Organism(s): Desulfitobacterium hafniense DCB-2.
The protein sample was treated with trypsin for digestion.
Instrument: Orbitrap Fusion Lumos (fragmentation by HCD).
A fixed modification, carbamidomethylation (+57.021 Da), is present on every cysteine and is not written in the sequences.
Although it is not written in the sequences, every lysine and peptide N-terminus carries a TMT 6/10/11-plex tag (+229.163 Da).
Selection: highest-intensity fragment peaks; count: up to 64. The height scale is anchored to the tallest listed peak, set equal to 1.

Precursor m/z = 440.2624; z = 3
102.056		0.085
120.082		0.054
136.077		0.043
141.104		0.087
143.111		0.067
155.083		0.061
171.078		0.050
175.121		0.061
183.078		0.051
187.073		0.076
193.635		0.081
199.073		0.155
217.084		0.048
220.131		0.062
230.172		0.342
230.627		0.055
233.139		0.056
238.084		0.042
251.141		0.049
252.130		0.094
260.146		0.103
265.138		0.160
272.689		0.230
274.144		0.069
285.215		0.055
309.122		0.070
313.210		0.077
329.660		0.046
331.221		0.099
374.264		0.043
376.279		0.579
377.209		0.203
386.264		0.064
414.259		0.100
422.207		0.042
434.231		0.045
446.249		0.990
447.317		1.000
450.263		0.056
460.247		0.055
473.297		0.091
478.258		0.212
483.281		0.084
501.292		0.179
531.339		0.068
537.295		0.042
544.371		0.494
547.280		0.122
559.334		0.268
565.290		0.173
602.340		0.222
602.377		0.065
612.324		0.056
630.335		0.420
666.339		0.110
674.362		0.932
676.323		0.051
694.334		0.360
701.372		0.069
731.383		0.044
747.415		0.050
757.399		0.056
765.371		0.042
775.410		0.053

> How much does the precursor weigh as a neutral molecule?
Applying (m/z − 1.00728) × 3 yields 1317.765 Da.

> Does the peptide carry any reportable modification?
Negative.

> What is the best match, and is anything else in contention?
  TDIDTPAK, probability 99%

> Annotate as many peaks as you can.
* 447.317 = y_2+
* 446.249 = b_2+
* 674.362 = b_4+
* 376.279 = y_1+
* 544.371 = y_3+
* 230.172 = tag ion
* 559.334 = b_3+
* 272.689 = y_3++
* 199.073 = int DT-H2O
* 331.221 = b_1+
* 531.339 = a_3+
* 757.399 = b_5-H2O+
* 775.410 = b_5+
* 747.415 = a_5+
* 217.084 = int DT

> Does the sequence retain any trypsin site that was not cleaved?
The peptide contains none.